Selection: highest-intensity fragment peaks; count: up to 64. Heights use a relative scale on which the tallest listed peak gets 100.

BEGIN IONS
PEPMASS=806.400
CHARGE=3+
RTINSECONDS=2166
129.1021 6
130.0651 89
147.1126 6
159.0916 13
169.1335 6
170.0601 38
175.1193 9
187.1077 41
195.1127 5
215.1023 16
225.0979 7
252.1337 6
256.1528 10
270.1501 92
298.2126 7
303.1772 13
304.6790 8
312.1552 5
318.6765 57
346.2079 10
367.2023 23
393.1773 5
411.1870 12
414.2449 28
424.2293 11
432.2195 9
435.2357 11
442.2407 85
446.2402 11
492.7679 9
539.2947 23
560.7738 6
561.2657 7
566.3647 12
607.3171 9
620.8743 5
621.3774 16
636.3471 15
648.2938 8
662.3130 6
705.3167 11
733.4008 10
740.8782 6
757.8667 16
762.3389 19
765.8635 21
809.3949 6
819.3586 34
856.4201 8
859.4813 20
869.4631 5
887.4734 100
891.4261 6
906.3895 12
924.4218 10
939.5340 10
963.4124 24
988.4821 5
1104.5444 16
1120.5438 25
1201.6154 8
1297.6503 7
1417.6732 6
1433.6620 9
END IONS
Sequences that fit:
  ERGVPPPPGPPSEPVDW[+15.9949]NFAQK (confidence 75%)
Observed mass: 2416.178 Da
Explained peaks: y1-H2O+ at 129.1021 | y1+ at 147.1126 | imm W at 159.0916 | internal VD-CO at 187.1077 | internal PP at 195.1127 | internal VD at 215.1023 | internal PPG at 252.1337 | b5++ at 270.1501 | internal PVD at 312.1552 | b6++ at 318.6765 | y3+ at 346.2079 | b7++ at 367.2023 | internal PPSE at 411.1870 | a4+ at 414.2449 | b4-H2O+ at 424.2293 | b9-H2O++ at 435.2357 | b4+ at 442.2407 | internal PPPPG at 446.2402 | b10++ at 492.7679 | b5+ at 539.2947 | y9++ at 560.7738 | y5+ at 607.3171 | b6+ at 636.3471 | b7+ at 733.4008 | y13++ at 765.8635 | y6+ at 809.3949 | a9+ at 859.4813 | b9-H2O+ at 869.4631 | b9+ at 887.4734 | y16++ at 891.4261 | y7+ at 924.4218 | y18++ at 988.4821 | y9+ at 1120.5438 | b13+ at 1297.6503 | y12+ at 1433.6620

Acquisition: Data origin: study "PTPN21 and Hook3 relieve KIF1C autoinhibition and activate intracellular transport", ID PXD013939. Sample organism: Homo sapiens. Sample conditions: material: purified recombinant KIF1C-GFP; treatment: none (KIF1C alone); salt: 500 mM NaCl. Protein digestion was performed with trypsin. MS instrument: Orbitrap Fusion.